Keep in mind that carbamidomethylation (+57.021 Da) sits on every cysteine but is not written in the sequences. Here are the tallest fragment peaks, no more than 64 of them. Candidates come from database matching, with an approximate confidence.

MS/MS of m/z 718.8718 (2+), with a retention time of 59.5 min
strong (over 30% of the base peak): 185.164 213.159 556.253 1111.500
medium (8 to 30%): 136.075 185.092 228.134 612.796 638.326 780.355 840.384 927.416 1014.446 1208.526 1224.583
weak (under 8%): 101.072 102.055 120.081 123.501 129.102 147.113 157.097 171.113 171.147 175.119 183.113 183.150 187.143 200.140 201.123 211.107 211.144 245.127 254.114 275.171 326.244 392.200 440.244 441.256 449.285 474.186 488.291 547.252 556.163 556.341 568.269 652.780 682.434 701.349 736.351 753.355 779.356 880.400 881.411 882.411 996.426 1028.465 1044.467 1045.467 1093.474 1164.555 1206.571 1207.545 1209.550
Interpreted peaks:
101.072  imm. Q
136.075  imm. Y
157.097  internal-PS-CO
175.119  y1
183.150  internal-LP-CO
185.092  internal-PS
185.164  a2
211.144  internal-LP
213.159  b2
326.244  b3
474.186  internal-PSSSD
547.252  y10-H2O++
556.253  y10++
612.796  y11++
638.326  y5
753.355  y6
840.384  y7
927.416  y8
1014.446  y9
1111.500  y10
1206.571  y11-H2O
1224.583  y11
Assignment: IVLPSSSDYQTAR - near certain
PTMs: none
Elemental formula: C62H101N17O22
Calculated mass: 1435.7307 Da
Precursor mass error: -1.2 ppm
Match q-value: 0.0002
Order not shown by the fragments: I1-V2, Y9-A12

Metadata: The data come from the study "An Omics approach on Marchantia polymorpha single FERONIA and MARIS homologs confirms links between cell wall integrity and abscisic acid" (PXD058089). The sample analysed here came from Marchantia polymorpha. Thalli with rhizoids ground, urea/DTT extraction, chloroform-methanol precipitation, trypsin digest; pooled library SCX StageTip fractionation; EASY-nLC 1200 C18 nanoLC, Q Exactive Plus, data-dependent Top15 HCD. Recorded for this sample: run type: fraction series; material: thallus with rhizoids; pooled conditions: Tak-1, Tak-2, Mpfer-1, Mpmri-1; extract: strong cation exchange fractionation; fraction: SCX fraction 6. Protein digestion was performed with trypsin. MS2 spectra: HCD, acquired on Q Exactive Plus.